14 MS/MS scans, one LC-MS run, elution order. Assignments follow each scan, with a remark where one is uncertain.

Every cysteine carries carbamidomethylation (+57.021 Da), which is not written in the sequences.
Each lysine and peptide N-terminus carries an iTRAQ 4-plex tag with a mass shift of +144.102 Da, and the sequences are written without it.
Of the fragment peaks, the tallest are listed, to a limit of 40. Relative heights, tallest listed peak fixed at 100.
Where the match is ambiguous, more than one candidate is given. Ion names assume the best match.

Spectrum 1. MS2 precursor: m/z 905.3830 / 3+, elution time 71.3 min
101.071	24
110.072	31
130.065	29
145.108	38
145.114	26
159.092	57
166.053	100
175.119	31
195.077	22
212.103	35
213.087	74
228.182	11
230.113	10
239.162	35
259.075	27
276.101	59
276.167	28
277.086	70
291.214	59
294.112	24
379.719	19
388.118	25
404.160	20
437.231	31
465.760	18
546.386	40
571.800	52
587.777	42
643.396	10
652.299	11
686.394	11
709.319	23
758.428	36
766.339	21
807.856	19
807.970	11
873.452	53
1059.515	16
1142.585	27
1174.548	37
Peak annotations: 166.053 [y1] | 294.112 [y2] | 643.396 [b4] | 758.428 [b5] | 379.719 [b5(2+)] | 873.452 [b6] | 437.231 [b6(2+)] | 1059.515 [b8] | 1174.548 [b9] | 587.777 [b9(2+)] | 652.299 [b10(2+)] | 709.319 [b11(2+)] | 766.339 [b12(2+)] | 230.113 [y2-64] | 276.101 [y2-18] | 277.086 [y2-17] | 404.160 [y3-18] | 807.856 [b13-18(2+)] | 101.071 [Q immonium] | 159.092 [W immonium] | 145.108 [whole tag]
Possible identities: {"LRTQDDGEDENNTWN[Deamidated]GNSTQQM[Oxidation]": 0.70, "LRTQDDGEDENNTWNGN[Deamidated]STQQM[Oxidation]": 0.10, "LRTQDDGEDENNTWNGNSTQQM[Oxidation] with an M+1 precursor": 0.05}
The 1 Da shift has two readings: isotope or deamidation.
Organism: Mus musculus; Observed mass: 2713.127 Da

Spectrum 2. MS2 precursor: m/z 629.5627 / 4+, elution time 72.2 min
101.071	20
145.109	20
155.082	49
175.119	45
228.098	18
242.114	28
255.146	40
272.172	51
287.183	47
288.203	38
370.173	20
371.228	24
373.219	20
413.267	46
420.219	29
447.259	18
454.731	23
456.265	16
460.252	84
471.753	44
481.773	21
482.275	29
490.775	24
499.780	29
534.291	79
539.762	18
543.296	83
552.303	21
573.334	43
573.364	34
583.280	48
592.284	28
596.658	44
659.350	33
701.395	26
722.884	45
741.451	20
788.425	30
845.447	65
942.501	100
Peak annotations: 175.119 [y1] | 272.172 [y2] | 373.219 [y3] | 460.252 [y4] | 573.334 [y5] | 701.395 [y6] | 788.425 [y7] | 845.447 [y8] | 942.501 [y9] | 471.753 [y9(2+)] | 420.219 [b5(2+)] | 255.146 [y2-17] | 573.364 [b3-98] | 287.183 [b3-98(2+)] | 741.451 [b5-98] | 371.228 [b5-98(2+)] | 454.731 [b6-18(2+)] | 552.303 [b9-98(2+)] | 592.284 [b9-18(2+)] | 659.350 [b11-98(2+)] | 155.082 [int. PG] | 242.114 [int. PGS] | 370.173 [int. PGSQ] | 101.071 [Q immonium] | 145.109 [whole tag]
Possible identities: {"S[Phospho]KSPASTSSVN[Deamidated]GTPGSQLSTPR": 0.75, "SKS[Phospho]PASTSSVNGTPGSQLSTPR with an M+1 precursor": 0.10}
Organism: Mus musculus; Observed mass: 2514.222 Da

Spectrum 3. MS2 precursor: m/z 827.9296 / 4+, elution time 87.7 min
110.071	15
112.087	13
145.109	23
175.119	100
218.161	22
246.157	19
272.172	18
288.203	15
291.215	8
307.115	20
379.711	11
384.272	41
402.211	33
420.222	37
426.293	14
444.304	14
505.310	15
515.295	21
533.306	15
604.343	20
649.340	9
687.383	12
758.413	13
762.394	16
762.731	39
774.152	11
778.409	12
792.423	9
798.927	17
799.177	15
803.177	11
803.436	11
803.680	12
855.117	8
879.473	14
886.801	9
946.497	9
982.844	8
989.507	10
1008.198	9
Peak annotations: 175.119 [y1] | 444.304 [y3] | 246.157 [b1] | 420.222 [b3] | 533.306 [b4] | 604.343 [b5] | 426.293 [y3-18] | 402.211 [b3-18] | 515.295 [b4-18] | 687.383 [b6-98] | 758.413 [b7-98] | 218.161 [a1] | 505.310 [a4] | 112.087 [R-17 immonium] | 145.109 [whole tag]
Possible identities: {"TSSIAT[Phospho]ALNTSGAGGSRPAQAVRASNPDLRR with an M+2 precursor": 0.60, "TSSIATALNTSGAGGSRPAQAVRAS[Phospho]NPDLRR with an M+2 precursor": 0.10, "TSSIATALNTSGAGGS[Phospho]RPAQAVRASNPDLRR with an M+2 precursor": 0.05, "TSSIATALNTS[Phospho]GAGGSRPAQAVRASNPDLRR with an M+2 precursor": 0.05}
The site of the modification is ambiguous.
Organism: Mus musculus; Observed mass: 3307.689 Da (M+2 peak)

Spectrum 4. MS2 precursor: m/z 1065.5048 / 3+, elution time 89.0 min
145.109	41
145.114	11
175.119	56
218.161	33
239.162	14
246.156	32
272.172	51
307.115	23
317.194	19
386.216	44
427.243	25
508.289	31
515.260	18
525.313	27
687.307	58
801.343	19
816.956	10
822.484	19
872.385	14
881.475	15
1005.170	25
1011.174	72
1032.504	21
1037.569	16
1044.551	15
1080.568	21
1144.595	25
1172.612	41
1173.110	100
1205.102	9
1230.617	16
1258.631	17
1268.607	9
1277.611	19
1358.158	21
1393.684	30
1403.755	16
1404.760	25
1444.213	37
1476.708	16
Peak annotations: 175.119 [y1] | 525.313 [y5] | 822.484 [y8] | 1037.569 [y11] | 246.156 [b1] | 317.194 [b2] | 508.289 [y5-17] | 1403.755 [y15-64] | 386.216 [b3-98] | 515.260 [b4-98] | 687.307 [b6-98] | 801.343 [b8-98] | 872.385 [b9-98] | 218.161 [a1] | 145.109 [whole tag] | 1404.760 [y15-64 isotope]
Possible identities: {"TAS[Phospho]EGDGGAAGGAGTAGGRPM[Oxidation]SVAGSPLSPGPVR with an M+2 precursor": 0.90}
Monoisotopic mass: 3191.4789 Da; Share of listed intensity explained: 42%; Bond coverage: 6 of 33; Organism: Mus musculus; Observed mass: 3193.493 Da (M+2 peak)

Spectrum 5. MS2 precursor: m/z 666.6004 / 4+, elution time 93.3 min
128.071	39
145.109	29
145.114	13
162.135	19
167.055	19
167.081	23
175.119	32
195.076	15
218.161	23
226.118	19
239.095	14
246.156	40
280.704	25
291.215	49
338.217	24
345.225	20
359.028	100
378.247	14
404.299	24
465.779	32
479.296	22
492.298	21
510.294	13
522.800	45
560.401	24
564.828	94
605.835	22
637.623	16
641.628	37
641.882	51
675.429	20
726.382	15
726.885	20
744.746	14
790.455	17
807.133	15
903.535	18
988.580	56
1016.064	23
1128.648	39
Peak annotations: 175.119 [y1] | 560.401 [y3] | 280.704 [y3(2+)] | 675.429 [y4] | 338.217 [y4(2+)] | 790.455 [y5] | 903.535 [y6] | 1128.648 [y8] | 564.828 [y8(2+)] | 246.156 [b1] | 465.779 [b6(2+)] | 522.800 [b7(2+)] | 605.835 [b9-98(2+)] | 218.161 [a1] | 145.109 [whole tag]
Possible identities: {"TSPLKDNPS[Phospho]PEPQLDDIKR with an M+1 precursor": 0.95}
Monoisotopic mass: 2661.3740 Da; Share of listed intensity explained: 42%; Bond coverage: 9 of 18; Organism: Mus musculus; Observed mass: 2662.372 Da (M+1 peak)

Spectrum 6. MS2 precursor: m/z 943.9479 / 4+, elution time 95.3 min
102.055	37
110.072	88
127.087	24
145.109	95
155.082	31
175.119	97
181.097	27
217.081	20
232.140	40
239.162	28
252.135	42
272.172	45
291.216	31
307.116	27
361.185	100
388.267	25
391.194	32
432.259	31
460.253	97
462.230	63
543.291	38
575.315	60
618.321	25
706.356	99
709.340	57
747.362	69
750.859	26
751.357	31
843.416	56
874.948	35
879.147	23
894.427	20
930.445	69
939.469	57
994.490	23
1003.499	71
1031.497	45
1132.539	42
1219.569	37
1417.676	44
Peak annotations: 175.119 [y1] | 391.194 [y3] | 462.230 [y4] | 575.315 [y5] | 706.356 [y6] | 843.416 [y7] | 930.445 [y8] | 1031.497 [y9] | 1132.539 [y10] | 1219.569 [y11] | 1417.676 [y13] | 709.340 [y13(2+)] | 232.140 [b1] | 361.185 [b2] | 460.253 [b3] | 618.321 [b5] | 747.362 [b6] | 874.948 [b14(2+)] | 939.469 [b15(2+)] | 1003.499 [b17(2+)] | 750.859 [y14-98(2+)] | 543.291 [b4-18] | 994.490 [b17-18(2+)] | 432.259 [a3] | 127.087 [int. GP-28] | 155.082 [int. GP] | 217.081 [int. SE] | 102.055 [E immonium] | 110.072 [H immonium] | 145.109 [whole tag] | 751.357 [y14-98(2+) isotope]
Possible identities: {"SEVTGETSLEKNGQEAGPAT[Phospho]PTSTTSHMLASER with an M+1 precursor": 0.98}
Monoisotopic mass: 3770.7550 Da; Share of listed intensity explained: 86%; Bond coverage: 19 of 32; Observed mass: 3771.762 Da (M+1 peak)

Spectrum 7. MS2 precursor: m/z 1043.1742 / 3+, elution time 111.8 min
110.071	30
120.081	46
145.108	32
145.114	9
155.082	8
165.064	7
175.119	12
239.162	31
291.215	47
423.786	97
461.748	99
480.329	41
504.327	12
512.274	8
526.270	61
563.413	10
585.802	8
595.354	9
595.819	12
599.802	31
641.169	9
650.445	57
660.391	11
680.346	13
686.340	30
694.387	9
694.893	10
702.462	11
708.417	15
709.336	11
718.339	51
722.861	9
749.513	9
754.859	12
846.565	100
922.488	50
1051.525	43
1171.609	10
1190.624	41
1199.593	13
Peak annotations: 291.215 [y1] | 563.413 [y2] | 650.445 [y3] | 749.513 [y4] | 846.565 [y5] | 423.786 [y5(2+)] | 480.329 [y6(2+)] | 595.354 [y8(2+)] | 660.391 [b4] | 922.488 [b6] | 461.748 [b6(2+)] | 1051.525 [b7] | 526.270 [b7(2+)] | 599.802 [b8(2+)] | 694.387 [y10-98(2+)] | 120.081 [F immonium] | 145.108 [whole tag] | 694.893 [y10-98(2+) isotope]
Possible identities: {"KGGEFDEFVNDDT[Phospho]DDDLPVSKK with an M+1 precursor": 0.95}
Monoisotopic mass: 3125.4929 Da; Share of listed intensity explained: 68%; Bond coverage: 11 of 21; Organism: Mus musculus; Observed mass: 3126.501 Da (M+1 peak)

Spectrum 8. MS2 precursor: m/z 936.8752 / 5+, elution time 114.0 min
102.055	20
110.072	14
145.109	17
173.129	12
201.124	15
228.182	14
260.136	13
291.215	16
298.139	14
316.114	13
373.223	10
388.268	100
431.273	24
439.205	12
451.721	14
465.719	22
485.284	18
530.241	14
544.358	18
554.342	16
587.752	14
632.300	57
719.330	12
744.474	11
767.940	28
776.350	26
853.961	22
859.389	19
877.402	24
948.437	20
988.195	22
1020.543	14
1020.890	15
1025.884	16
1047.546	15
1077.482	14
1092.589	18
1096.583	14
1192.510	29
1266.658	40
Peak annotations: 291.215 [y1] | 388.268 [y2] | 260.136 [b1] | 373.223 [b2] | 632.300 [b5] | 719.330 [b6] | 776.350 [b7] | 877.402 [b8] | 948.437 [b9] | 1077.482 [b10] | 1192.510 [b11] | 554.342 [y4-98] | 767.940 [y11-98(2+)] | 853.961 [y13-98(2+)] | 1096.583 [y18-98(2+)] | 1266.658 [y21-98(2+)] | 859.389 [b8-18] | 173.129 [int. LS-28] | 201.124 [int. LS] | 316.114 [int. AED] | 431.273 [int. SAK] | 544.358 [int. LSAK] | 102.055 [E immonium] | 110.072 [H immonium] | 145.109 [whole tag]
Possible identities: {"DLSGDSGTAEDLSLLSAKPQDVGTLDGDQRHEAKSPS[Phospho]PK with an M+2 precursor": 0.80, "DLSGDSGTAEDLSLLSAKPQDVGTLDGDQRHEAKS[Phospho]PSPK with an M+2 precursor": 0.05}
The site of the modification is ambiguous.
Organism: Mus musculus; Observed mass: 4679.340 Da (M+2 peak)

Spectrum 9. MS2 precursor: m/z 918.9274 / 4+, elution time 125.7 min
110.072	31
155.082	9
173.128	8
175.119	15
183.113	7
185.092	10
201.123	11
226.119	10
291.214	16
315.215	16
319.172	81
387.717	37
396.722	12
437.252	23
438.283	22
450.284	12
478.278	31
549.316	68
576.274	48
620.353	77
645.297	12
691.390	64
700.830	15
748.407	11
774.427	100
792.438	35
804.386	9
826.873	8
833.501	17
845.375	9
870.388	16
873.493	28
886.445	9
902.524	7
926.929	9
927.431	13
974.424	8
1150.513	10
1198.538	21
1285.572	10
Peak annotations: 175.119 [y1] | 319.172 [y3] | 576.274 [y6] | 804.386 [y8] | 315.215 [b2] | 478.278 [b3] | 549.316 [b4] | 620.353 [b5] | 691.390 [b6] | 792.438 [b7] | 700.830 [y14-98(2+)] | 826.873 [y16-98(2+)] | 870.388 [y17-98(2+)] | 926.929 [y18-98(2+)] | 1285.572 [y25-98(2+)] | 774.427 [b7-18] | 873.493 [b8-18] | 450.284 [a3] | 173.128 [int. TV-28] | 183.113 [int. TV-18] | 185.092 [int. SP] | 201.123 [int. TV] | 110.072 [H immonium] | 927.431 [y18-98(2+) isotope]
Possible identities: {"GLYAAATVISSPSTEELSHDQGDRAS[Phospho]LDAADSGR with an M+1 precursor": 0.85}
Monoisotopic mass: 3670.6870 Da; Share of listed intensity explained: 76%; Bond coverage: 10 of 33; Organism: Mus musculus; Observed mass: 3671.680 Da (M+1 peak)

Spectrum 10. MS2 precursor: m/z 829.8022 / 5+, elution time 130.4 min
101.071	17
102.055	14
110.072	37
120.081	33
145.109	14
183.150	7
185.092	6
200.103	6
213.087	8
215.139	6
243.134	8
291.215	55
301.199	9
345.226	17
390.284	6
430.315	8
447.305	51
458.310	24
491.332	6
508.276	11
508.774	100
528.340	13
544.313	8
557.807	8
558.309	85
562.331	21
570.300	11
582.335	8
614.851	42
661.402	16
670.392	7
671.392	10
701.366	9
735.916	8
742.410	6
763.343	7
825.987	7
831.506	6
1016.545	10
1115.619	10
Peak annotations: 291.215 [y1] | 390.284 [y2] | 447.305 [y3] | 562.331 [y4] | 661.402 [y5] | 831.506 [y7] | 742.410 [y13(2+)] | 1016.545 [b7] | 508.774 [b7(2+)] | 1115.619 [b8] | 558.309 [b8(2+)] | 614.851 [b9(2+)] | 671.392 [b10(2+)] | 735.916 [b11(2+)] | 825.987 [p-17(5+)] | 185.092 [int. PD-28] | 200.103 [int. AQ] | 213.087 [int. PD] | 215.139 [int. IE-28] | 243.134 [int. IE] | 101.071 [Q immonium] | 102.055 [E immonium] | 110.072 [H immonium] | 120.081 [F immonium] | 145.109 [whole tag]
Possible identities: {"KGWSGPDVIIEAQFDDS[Phospho]DSEDRHGNTSGLVDGVK with an M+2 precursor": 0.35, "KGWSGPDVIIEAQFDDSDS[Phospho]EDRHGNTSGLVDGVK with an M+2 precursor": 0.25, "KGWSGPDVIIEAQFDDSDSEDRHGNTS[Phospho]GLVDGVK with an M+2 precursor": 0.20, "KGWSGPDVIIEAQFDDSDSEDRHGNT[Phospho]SGLVDGVK with an M+2 precursor": 0.10}
The site of the modification is ambiguous.
Organism: Mus musculus; Observed mass: 4143.975 Da (M+2 peak)

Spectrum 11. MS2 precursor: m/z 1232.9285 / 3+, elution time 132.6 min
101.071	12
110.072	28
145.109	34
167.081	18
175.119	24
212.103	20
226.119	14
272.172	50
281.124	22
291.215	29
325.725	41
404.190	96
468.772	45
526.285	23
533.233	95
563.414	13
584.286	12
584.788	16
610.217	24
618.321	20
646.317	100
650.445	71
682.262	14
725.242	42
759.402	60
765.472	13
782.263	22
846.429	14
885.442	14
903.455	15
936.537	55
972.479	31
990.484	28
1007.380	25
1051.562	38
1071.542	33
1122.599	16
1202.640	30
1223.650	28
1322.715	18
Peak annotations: 291.215 [y1] | 563.414 [y2] | 650.445 [y3] | 325.725 [y3(2+)] | 765.472 [y4] | 936.537 [y6] | 468.772 [y6(2+)] | 1051.562 [y7] | 526.285 [y7(2+)] | 1122.599 [y8] | 1223.650 [y9] | 1322.715 [y10] | 404.190 [b3] | 533.233 [b4] | 646.317 [b5] | 759.402 [b6] | 846.429 [b7] | 903.455 [b8] | 990.484 [b9] | 1202.640 [b11] | 885.442 [b8-18] | 972.479 [b9-18] | 1071.542 [b10-18] | 618.321 [a5] | 212.103 [int. PN] | 145.109 [whole tag]
Possible identities: {"GSDELLSGSVLS[Phospho]SPNSNMSGMVVTAN[Deamidated]GNDSKK with an M+1 precursor": 0.90}
Monoisotopic mass: 3694.7433 Da; Share of listed intensity explained: 75%; Bond coverage: 17 of 31; Organism: Mus musculus; Observed mass: 3695.764 Da (M+1 peak)

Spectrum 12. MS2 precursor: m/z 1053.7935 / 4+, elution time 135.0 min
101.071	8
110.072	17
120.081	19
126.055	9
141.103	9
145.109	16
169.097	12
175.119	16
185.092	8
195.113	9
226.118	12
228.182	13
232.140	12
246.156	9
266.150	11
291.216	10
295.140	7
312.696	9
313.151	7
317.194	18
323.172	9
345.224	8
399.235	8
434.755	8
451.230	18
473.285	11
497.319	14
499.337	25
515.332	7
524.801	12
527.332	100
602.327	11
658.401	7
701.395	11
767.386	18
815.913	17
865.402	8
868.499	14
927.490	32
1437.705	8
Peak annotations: 175.119 [y1] | 232.140 [y2] | 345.224 [y3] | 473.285 [y4] | 602.327 [y5] | 701.395 [y6] | 927.490 [y8] | 246.156 [b1] | 317.194 [b2] | 527.332 [b4] | 767.386 [y14-98(2+)] | 815.913 [y15-98(2+)] | 499.337 [a4] | 141.103 [int. AP-28] | 169.097 [int. AP] | 195.113 [int. PP] | 226.118 [int. PQ] | 266.150 [int. PPA] | 295.140 [int. PQS-18] | 313.151 [int. PQS] | 323.172 [int. PPQ] | 451.230 [int. PPAGQ] | 101.071 [Q immonium] | 120.081 [F immonium] | 145.109 [whole tag]
Possible identities: {"TAPLPPAGQATTFQMTLNGKPAPPPQSQS[Phospho]PEVEQLGR with an M+2 precursor": 0.70, "TAPLPPAGQATTFQMTLNGKPAPPPQS[Phospho]QSPEVEQLGR with an M+2 precursor": 0.15}
The site of the modification is ambiguous.
Organism: Mus musculus; Observed mass: 4211.145 Da (M+2 peak)

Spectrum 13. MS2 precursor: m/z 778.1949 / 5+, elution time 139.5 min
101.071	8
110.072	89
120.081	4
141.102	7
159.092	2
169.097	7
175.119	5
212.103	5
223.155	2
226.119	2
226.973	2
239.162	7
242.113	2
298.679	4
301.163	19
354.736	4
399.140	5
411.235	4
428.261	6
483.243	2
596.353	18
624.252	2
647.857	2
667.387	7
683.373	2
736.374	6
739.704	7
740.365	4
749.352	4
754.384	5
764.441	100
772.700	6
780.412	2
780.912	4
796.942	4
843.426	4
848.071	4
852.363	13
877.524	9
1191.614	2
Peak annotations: 175.119 [y1] | 428.261 [y4] | 596.353 [y6] | 298.679 [y6(2+)] | 667.387 [y7] | 764.441 [y8] | 877.524 [y9] | 399.140 [b2] | 624.252 [b4] | 852.363 [b6] | 848.071 [b19(3+)] | 411.235 [y4-17] | 301.163 [b2-98] | 754.384 [b6-98] | 780.412 [b11-98(2+)] | 141.102 [int. PA-28] | 169.097 [int. PA] | 226.119 [int. PQ] | 101.071 [Q immonium] | 110.072 [H immonium] | 780.912 [b11-98(2+) isotope]
Possible identities: {"SS[Phospho]PQLDPLRKS[Phospho]PTMEQAVQTASAHLPAPAPVGR with an M+1 precursor": 0.60, "S[Phospho]SPQLDPLRKS[Phospho]PTMEQAVQTASAHLPAPAPVGR with an M+1 precursor": 0.15}
The site of the modification is ambiguous.
Observed mass: 3885.938 Da (M+1 peak)

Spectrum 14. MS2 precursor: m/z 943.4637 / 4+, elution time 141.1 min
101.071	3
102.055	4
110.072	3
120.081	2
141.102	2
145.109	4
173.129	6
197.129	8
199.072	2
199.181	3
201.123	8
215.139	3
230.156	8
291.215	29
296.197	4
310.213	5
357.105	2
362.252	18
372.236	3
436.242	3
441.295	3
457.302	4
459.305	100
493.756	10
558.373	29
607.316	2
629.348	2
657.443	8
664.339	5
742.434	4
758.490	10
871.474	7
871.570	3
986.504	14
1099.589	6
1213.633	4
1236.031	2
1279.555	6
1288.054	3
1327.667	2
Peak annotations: 291.215 [y1] | 362.252 [y2] | 459.305 [y3] | 230.156 [y3(2+)] | 558.373 [y4] | 657.443 [y5] | 758.490 [y6] | 871.570 [y7] | 629.348 [b4] | 742.434 [b5] | 871.474 [b6] | 436.242 [b6(2+)] | 986.504 [b7] | 493.756 [b7(2+)] | 1099.589 [b8] | 1213.633 [b9] | 607.316 [b9(2+)] | 1327.667 [b10] | 664.339 [b10(2+)] | 1236.031 [b21(2+)] | 441.295 [y3-18] | 1288.054 [b23-98(2+)] | 173.129 [int. SL-28] | 197.129 [int. VP] | 201.123 [int. SL] | 215.139 [int. IT] | 296.197 [int. VVP] | 101.071 [Q immonium] | 102.055 [E immonium] | 145.109 [whole tag]
Possible identities: {"RAEQIEDINNTGTESAS[Phospho]EEGDDSLLITVVPAK with an M+1 precursor": 0.30, "RAEQIEDINNTGTES[Phospho]ASEEGDDSLLITVVPAK with an M+1 precursor": 0.25, "RAEQIEDINNTGTESASEEGDDS[Phospho]LLITVVPAK with an M+1 precursor": 0.20, "RAEQIEDINNTGT[Phospho]ESASEEGDDSLLITVVPAK with an M+1 precursor": 0.15}
The site of the modification is ambiguous.
Organism: Mus musculus; Observed mass: 3769.826 Da (M+1 peak)

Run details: Sample source (organism): Mus musculus. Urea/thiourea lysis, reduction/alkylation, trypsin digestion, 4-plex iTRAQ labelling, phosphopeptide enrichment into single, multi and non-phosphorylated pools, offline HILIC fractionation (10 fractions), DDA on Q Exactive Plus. Sample details: material: primary astrocytes; extract: singly phosphorylated peptides; fraction: 2. Peptides were produced with trypsin as the protease.